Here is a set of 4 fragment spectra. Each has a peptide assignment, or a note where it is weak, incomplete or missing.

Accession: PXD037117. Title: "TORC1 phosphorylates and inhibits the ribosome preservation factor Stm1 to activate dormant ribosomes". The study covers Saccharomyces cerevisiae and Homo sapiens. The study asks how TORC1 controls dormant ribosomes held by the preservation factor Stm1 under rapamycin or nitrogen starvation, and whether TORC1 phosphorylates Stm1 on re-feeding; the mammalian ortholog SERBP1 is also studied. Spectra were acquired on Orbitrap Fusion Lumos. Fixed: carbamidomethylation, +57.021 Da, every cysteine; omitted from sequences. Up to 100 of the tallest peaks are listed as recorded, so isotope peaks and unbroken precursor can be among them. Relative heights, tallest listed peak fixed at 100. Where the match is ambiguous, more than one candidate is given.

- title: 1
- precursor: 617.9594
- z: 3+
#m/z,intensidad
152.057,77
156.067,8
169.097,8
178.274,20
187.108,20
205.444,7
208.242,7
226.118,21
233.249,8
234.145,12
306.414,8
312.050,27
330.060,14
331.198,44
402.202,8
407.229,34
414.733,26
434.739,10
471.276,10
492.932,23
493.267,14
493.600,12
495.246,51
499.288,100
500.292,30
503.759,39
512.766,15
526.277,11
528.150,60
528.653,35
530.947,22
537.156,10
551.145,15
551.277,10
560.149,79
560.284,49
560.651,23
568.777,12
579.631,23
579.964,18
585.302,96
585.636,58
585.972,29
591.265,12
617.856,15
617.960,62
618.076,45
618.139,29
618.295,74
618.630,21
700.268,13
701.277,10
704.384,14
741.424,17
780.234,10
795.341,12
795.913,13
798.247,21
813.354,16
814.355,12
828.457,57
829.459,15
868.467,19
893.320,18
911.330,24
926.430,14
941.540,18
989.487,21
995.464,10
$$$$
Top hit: YNS(ph)HESILSNKPAPSK
Match probability: 95%
Mods: phosphorylation on S3; Monoisotopic mass: 1850.8564 Da; Mass error: -0.0 ppm
Assigned peaks: y2 (234.145), y3 (331.198), y5 (499.288), y7 (741.424), y8 (828.457), y8++ (414.733), y9 (941.540), y9++ (471.276), y13++ (704.384), b6 (798.247), b7 (911.330), y15-H3PO4++ (795.913), b6-H3PO4 (700.268), b6-H2O (780.234), b7-H3PO4 (813.354), b7-H2O (893.320), b8-H3PO4 (926.430), p-H3PO4+++ (585.302), p+++ (617.960), PA internal (169.097), y5 iso1 (500.292), p-H3PO4+++ iso1 (585.636), p-H3PO4+++ iso2 (585.972), p+++ iso1 (618.295), p+++ iso2 (618.630), b6-H3PO4 iso1 (701.277), b7-H3PO4 iso1 (814.355), y8 iso1 (829.459)

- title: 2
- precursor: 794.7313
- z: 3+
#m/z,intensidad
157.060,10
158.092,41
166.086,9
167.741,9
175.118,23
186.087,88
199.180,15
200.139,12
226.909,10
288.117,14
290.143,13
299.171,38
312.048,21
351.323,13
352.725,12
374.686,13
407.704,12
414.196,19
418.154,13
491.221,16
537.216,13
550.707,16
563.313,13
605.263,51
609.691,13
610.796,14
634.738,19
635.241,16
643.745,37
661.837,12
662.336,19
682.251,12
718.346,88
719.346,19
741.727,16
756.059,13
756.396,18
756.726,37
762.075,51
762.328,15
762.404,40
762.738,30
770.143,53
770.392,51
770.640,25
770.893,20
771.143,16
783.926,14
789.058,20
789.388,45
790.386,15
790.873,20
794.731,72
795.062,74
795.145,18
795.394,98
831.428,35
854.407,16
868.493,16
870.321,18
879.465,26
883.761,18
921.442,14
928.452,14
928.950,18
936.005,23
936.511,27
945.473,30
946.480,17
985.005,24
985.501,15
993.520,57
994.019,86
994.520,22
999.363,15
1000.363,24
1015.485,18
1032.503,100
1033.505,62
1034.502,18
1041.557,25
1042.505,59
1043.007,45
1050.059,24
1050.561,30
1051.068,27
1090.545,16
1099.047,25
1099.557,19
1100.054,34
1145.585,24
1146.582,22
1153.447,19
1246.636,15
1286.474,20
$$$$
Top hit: NAIDIGRKS(ph)TTISNLLNNSDR
Match probability: 70%
Next best: NAIDIGRKST(ph)TISNLLNNSDR, probability 20%; NAIDIGRKSTT(ph)ISNLLNNSDR, probability 5%
Assigned peaks for the leading candidate: y1 (175.118), y2 (290.143), y4 (491.221), y5 (605.263), y6 (718.346), y7 (831.428), y8 (945.473), y9 (1032.503), y10 (1145.585), y11 (1246.636), y16++ (928.452), y18++ (1042.505), y19++ (1099.047), b2 (186.087), b3 (299.171), b4 (414.196), b8 (868.493), y7-NH3++ (407.704), y9-NH3 (1015.485), y16-H3PO4++ (879.465), y17-H3PO4++ (936.005), y18-H3PO4++ (993.520), y19-H3PO4++ (1050.059), y19-NH3++ (1090.545), b15-H3PO4++ (783.926), a2 (158.092), p-H3PO4+++ (762.075), p-NH3+++ (789.058), p+++ (794.731), y6 iso1 (719.346), p-H3PO4+++ iso1 (762.404), p-H3PO4+++ iso2 (762.738), p-NH3+++ iso1 (789.388), p+++ iso1 (795.062), p+++ iso2 (795.394), y16++ iso1 (928.950), y17-H3PO4++ iso1 (936.511), y8 iso1 (946.480), y18-H3PO4++ iso1 (994.019), y18-H3PO4++ iso2 (994.520), y9 iso1 (1033.505), y9 iso2 (1034.502), y18++ iso1 (1043.007), y19-H3PO4++ iso1 (1050.561), y19-H3PO4++ iso2 (1051.068), y19++ iso1 (1099.557), y19++ iso2 (1100.054), y10 iso1 (1146.582)

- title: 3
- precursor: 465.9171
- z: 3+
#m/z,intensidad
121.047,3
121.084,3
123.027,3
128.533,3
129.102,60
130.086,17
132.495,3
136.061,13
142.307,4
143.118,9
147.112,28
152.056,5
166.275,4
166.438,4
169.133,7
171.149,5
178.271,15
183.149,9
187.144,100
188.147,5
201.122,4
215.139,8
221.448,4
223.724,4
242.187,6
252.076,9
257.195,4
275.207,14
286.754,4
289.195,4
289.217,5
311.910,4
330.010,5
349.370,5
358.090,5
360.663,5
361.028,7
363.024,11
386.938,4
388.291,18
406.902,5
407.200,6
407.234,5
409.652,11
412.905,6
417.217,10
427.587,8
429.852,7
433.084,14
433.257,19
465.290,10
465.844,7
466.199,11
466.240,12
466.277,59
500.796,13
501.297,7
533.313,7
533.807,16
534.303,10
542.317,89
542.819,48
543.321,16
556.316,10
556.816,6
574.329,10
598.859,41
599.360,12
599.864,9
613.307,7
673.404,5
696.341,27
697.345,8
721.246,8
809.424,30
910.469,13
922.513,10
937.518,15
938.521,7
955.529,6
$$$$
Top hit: TLT(ph)NRLNDIKK
Match probability: 99%
Mods: phosphorylation on T3; Monoisotopic mass: 1394.7283 Da; Mass error: +0.9 ppm
Assigned peaks: y1 (147.112), y2 (275.207), y3 (388.291), y8++ (500.796), b2 (215.139), y1-H2O (129.102), y1-NH3 (130.086), y2-H2O (257.195), y9-H3PO4++ (542.317), y10-H3PO4++ (598.859), b8-H3PO4 (910.469), a2 (187.144), p-H3PO4+++ (433.257), IK internal (242.187), a2 iso1 (188.147), y8++ iso1 (501.297), y9-H3PO4++ iso1 (542.819), y9-H3PO4++ iso2 (543.321), y10-H3PO4++ iso1 (599.360), y10-H3PO4++ iso2 (599.864)

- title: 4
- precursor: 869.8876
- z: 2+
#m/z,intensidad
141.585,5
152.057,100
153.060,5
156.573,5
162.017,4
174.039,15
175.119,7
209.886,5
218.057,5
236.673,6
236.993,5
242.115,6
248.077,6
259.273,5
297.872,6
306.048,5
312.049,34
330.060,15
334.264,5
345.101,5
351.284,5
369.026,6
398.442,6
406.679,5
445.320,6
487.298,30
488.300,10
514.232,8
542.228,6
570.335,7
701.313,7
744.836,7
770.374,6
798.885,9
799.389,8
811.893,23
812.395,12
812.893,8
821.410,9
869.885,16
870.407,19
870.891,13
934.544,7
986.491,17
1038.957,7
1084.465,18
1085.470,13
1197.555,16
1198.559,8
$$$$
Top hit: YSSGFIAEDTT(ph)PSKR
Match probability: 95%
Mods: phosphorylation on T11; Monoisotopic mass: 1737.7611 Da; Mass error: -0.3 ppm
Assigned peaks: y1 (175.119), y4 (487.298), y9 (1084.465), y10 (1197.555), y12++ (701.313), y13++ (744.836), b5 (542.228), y5-H3PO4 (570.335), y9-H3PO4 (986.491), a5 (514.232), p++ (869.885), y4 iso1 (488.300), y9 iso1 (1085.470), y10 iso1 (1198.559)